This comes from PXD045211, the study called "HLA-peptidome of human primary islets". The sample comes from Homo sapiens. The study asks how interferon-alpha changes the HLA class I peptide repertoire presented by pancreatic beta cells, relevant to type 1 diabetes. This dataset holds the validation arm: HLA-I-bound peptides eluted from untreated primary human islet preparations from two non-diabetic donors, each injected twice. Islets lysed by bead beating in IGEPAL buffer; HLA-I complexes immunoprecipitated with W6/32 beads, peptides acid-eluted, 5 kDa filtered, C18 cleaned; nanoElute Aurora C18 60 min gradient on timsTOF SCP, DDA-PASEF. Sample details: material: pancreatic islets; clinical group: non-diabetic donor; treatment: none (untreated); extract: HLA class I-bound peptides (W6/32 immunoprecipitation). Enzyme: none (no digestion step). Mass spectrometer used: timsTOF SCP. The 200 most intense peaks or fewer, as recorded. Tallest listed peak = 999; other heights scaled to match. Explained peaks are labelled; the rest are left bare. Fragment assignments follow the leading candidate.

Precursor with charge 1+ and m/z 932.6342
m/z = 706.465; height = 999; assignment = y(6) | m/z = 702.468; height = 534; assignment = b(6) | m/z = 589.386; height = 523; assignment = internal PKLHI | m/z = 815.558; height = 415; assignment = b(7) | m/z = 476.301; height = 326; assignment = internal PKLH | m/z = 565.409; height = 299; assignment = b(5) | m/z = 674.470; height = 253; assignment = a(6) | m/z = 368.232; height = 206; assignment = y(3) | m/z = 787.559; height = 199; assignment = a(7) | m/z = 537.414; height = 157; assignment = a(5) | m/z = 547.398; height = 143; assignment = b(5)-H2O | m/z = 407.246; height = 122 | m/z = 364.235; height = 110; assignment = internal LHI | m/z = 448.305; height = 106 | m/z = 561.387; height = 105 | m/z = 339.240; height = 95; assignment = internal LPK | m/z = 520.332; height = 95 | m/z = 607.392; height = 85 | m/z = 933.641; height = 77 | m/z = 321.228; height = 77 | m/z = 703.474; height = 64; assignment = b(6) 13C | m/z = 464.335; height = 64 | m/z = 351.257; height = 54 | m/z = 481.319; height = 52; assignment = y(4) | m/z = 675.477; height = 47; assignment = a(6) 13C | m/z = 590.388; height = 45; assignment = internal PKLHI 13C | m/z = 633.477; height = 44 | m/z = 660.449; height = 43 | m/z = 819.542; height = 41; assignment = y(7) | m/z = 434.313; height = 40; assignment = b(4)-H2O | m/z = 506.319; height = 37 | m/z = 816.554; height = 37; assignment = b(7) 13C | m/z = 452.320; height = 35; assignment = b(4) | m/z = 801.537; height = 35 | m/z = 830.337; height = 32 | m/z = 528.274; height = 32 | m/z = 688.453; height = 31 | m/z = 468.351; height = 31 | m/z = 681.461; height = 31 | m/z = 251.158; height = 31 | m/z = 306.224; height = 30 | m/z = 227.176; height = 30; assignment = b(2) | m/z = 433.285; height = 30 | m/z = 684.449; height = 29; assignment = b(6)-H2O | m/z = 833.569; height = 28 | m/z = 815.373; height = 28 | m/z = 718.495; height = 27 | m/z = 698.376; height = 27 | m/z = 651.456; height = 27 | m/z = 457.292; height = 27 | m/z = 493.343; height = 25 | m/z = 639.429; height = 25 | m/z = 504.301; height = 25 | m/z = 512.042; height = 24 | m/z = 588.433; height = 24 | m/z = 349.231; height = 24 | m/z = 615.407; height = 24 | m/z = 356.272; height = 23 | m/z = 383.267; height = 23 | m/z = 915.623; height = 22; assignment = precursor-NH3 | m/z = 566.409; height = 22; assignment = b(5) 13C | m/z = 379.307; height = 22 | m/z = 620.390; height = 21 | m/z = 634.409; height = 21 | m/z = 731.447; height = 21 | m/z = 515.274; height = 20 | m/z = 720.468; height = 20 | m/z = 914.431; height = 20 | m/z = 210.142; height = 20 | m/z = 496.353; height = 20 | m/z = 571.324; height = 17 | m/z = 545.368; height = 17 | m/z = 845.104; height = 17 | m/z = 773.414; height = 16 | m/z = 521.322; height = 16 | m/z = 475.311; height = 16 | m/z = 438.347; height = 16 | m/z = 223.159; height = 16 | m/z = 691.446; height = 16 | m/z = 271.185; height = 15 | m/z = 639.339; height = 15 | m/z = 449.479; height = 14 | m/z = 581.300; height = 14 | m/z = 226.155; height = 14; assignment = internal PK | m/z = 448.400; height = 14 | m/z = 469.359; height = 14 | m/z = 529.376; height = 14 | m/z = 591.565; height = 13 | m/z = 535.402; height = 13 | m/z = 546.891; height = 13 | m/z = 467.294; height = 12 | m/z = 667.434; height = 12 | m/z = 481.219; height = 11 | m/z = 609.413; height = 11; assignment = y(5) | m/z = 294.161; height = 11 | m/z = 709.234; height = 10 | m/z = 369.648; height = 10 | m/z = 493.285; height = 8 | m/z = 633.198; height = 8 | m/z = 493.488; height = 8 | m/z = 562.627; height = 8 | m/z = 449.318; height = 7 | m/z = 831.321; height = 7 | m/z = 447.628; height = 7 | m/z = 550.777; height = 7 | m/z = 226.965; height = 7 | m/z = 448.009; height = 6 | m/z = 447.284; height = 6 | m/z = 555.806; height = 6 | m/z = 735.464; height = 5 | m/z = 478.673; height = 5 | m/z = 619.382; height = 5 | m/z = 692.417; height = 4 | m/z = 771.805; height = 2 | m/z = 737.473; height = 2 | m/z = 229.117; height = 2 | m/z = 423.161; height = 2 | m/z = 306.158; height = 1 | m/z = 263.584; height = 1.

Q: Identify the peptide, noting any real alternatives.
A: LLPKLHIV
ID confidence: secure
Close rivals: none in contention

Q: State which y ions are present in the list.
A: y3, y4, y5, y6 and y7.